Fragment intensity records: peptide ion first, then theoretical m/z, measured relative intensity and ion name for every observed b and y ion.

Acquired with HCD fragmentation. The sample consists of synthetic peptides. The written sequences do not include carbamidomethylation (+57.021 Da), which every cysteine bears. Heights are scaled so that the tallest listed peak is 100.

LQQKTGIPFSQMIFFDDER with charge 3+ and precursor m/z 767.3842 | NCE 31
[
828.352 | 100 y6
941.436 | 60 y7
681.284 | 44 y5
769.457 | 44 b7
304.162 | 33 y2
1072.477 | 28 y8
242.150 | 22 b2
534.215 | 16 y4
419.188 | 13 y3
1287.567 | 11 y10
614.838 | 10 b11++
175.119 | 9 y1
766.348 | 8 y12++
680.358 | 7 b12++
370.208 | 6 b3
656.373 | 6 b6
1200.535 | 6 y9
1228.668 | 6 b11
1013.578 | 5 b9
433.758 | 2 b8++
498.303 | 2 b4
507.293 | 2 b9++
550.809 | 2 b10++
851.401 | 2 y14++
1030.001 | 2 y17++
1100.610 | 2 b10
]

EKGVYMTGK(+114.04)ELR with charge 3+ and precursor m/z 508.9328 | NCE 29
[
716.405 | 100 y5
817.453 | 94 y6
417.246 | 55 y3
288.203 | 31 y2
577.298 | 30 b5
175.119 | 29 y1
659.383 | 29 y4
409.230 | 27 y6++
330.195 | 25 y4++
358.706 | 21 y5++
948.493 | 20 y7
474.750 | 12 y7++
708.339 | 12 b6
556.282 | 11 y8++
258.145 | 9 b2
634.327 | 9 y10++
1111.556 | 8 y8
414.235 | 6 b4
605.816 | 6 y9++
698.374 | 5 y11++
866.408 | 4 b8
315.166 | 3 b3
]

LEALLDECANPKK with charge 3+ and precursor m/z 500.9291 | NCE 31
[
486.303 | 100 y4
243.134 | 42 b2
314.171 | 34 b3
557.341 | 32 y5
961.441 | 28 y8
717.371 | 22 y6
427.255 | 15 b4
1074.525 | 12 y9
655.366 | 11 b6
846.414 | 11 y7
537.766 | 9 y9++
540.339 | 9 b5
147.113 | 8 y1
243.655 | 7 y4++
784.409 | 4 b7
279.174 | 3 y5++
372.261 | 3 y3
359.189 | 2 y6++
481.224 | 2 y8++
594.308 | 2 y10++
629.827 | 2 y11++
944.439 | 2 b8
423.711 | 1 y7++
]

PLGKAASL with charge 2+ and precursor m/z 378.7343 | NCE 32
[
546.325 | 100 y6
659.409 | 63 y7
219.134 | 50 y2
132.102 | 44 y1
211.144 | 28 b2
396.261 | 22 b4
489.303 | 17 y5
467.298 | 13 b5
268.166 | 11 b3
538.335 | 9 b6
625.367 | 7 b7
313.187 | 6 b7++
269.671 | 5 b6++
361.208 | 5 y4
]

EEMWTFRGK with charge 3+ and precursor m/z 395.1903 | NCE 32
[
608.352 | 100 y5
507.304 | 54 y4
304.679 | 47 y5++
794.431 | 29 y6
397.719 | 15 y6++
360.235 | 14 y3
254.156 | 13 y4++
147.113 | 5 y1
204.134 | 5 y2
259.092 | 4 b2
463.239 | 4 y7++
]

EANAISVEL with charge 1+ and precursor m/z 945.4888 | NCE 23
[
499.251 | 100 b5
386.167 | 68 b4
814.394 | 47 b8
685.352 | 33 b7
586.283 | 30 b6
560.329 | 15 y5
315.130 | 7 b3
447.245 | 7 y4
631.366 | 5 y6
261.145 | 4 y2
745.409 | 4 y7
360.213 | 2 y3
]

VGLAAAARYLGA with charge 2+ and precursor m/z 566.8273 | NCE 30
[
792.436 | 100 y8
863.473 | 82 y9
721.399 | 65 y7
650.362 | 42 y6
270.181 | 35 b3
1033.579 | 25 y11
341.218 | 16 b4
873.494 | 16 b9
157.097 | 11 b2
147.076 | 10 y2
986.578 | 10 b10
579.325 | 9 y5
355.719 | 8 b8++
412.255 | 8 b5
710.431 | 8 b8
437.251 | 7 b9++
976.557 | 7 y10
260.160 | 4 y3
483.293 | 4 b6
]

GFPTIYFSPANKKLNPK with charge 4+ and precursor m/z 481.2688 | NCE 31
[
505.311 | 100 y9++
147.113 | 49 y1
548.827 | 49 y10++
703.893 | 45 y12++
573.326 | 42 y15+++
622.362 | 37 y11++
760.435 | 32 y13++
244.166 | 28 y2
810.959 | 19 y14++
337.210 | 16 y9+++
205.097 | 15 b2
456.785 | 13 y8++
599.388 | 11 y5
1009.615 | 10 y9
841.525 | 8 y7
358.208 | 6 y3
421.266 | 6 y7++
1096.647 | 6 y10
471.293 | 4 y4
469.598 | 2 y12+++
]

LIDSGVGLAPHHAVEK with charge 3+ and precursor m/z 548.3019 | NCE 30
[
708.865 | 100 y14++
817.432 | 69 y7
1058.574 | 38 y10
888.469 | 32 y8
227.175 | 30 b2
529.791 | 30 y10++
651.352 | 30 y13++
765.407 | 22 y15++
607.836 | 19 y12++
583.320 | 14 y5
276.155 | 12 y2
579.325 | 12 y11++
147.113 | 11 y1
409.219 | 11 y7++
342.202 | 9 b3
501.280 | 8 y9++
720.379 | 8 y6
446.261 | 7 y4
444.738 | 6 y8++
1001.553 | 6 y9
1060.579 | 6 b11
375.224 | 5 y3
585.324 | 5 b6
642.346 | 5 b7
360.693 | 3 y6++
429.234 | 3 b4
486.256 | 3 b5
530.793 | 3 b11++
1157.643 | 2 y11
]

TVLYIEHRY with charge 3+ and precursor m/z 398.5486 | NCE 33
[
717.368 | 100 y5
604.284 | 84 y4
475.241 | 72 y3
880.431 | 45 y6
182.081 | 42 y1
201.123 | 23 b2
338.182 | 14 y2
440.719 | 14 y6++
359.188 | 12 y5++
497.261 | 6 y7++
238.124 | 3 y3++
]

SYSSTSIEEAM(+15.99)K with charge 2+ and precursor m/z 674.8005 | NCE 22
[
1011.466 | 100 y9
823.387 | 99 y7
924.434 | 68 y8
623.271 | 57 y5
736.355 | 48 y6
425.167 | 27 b4
494.228 | 23 y4
338.135 | 21 b3
365.185 | 15 y3
147.113 | 12 y1
294.148 | 9 y2
631.284 | 9 y11++
526.214 | 8 b5
613.246 | 8 b6
251.103 | 7 b2
855.373 | 7 b8
1202.488 | 6 b11
984.416 | 5 b9
]

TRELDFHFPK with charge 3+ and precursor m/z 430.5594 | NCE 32
[
615.310 | 100 b5
762.378 | 48 b6
450.222 | 37 b7++
244.166 | 34 y2
391.234 | 27 y3
264.650 | 26 y4++
338.184 | 26 y5++
147.113 | 23 y1
387.199 | 17 b3
528.293 | 9 y4
500.283 | 8 b4
523.756 | 8 b8++
899.437 | 8 b7
258.156 | 5 b2
308.158 | 2 b5++
572.283 | 2 b9++
675.361 | 2 y5
790.388 | 1 y6
1046.505 | 1 b8
]

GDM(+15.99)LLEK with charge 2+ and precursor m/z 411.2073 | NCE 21
[
649.359 | 100 y5
502.324 | 71 y4
147.113 | 64 y1
320.091 | 62 b3
276.155 | 59 y2
389.239 | 58 y3
325.183 | 46 y5++
173.056 | 45 b2
382.697 | 41 y6++
433.175 | 23 b4
675.302 | 17 b6
546.259 | 16 b5
764.386 | 2 y6
]

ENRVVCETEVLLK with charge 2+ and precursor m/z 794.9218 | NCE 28
[
1329.647 | 100 b11
559.251 | 92 b9++
608.785 | 81 b10++
730.401 | 80 y12++
1216.563 | 77 b10
260.197 | 74 y2
1117.494 | 72 b9
147.113 | 58 y1
1442.731 | 54 b12
373.281 | 33 y3
665.327 | 33 b11++
472.349 | 23 y4
988.452 | 12 b8
887.404 | 11 b7
400.194 | 9 b3
721.869 | 9 b12++
598.331 | 8 b5
758.361 | 8 b6
991.513 | 8 y8
]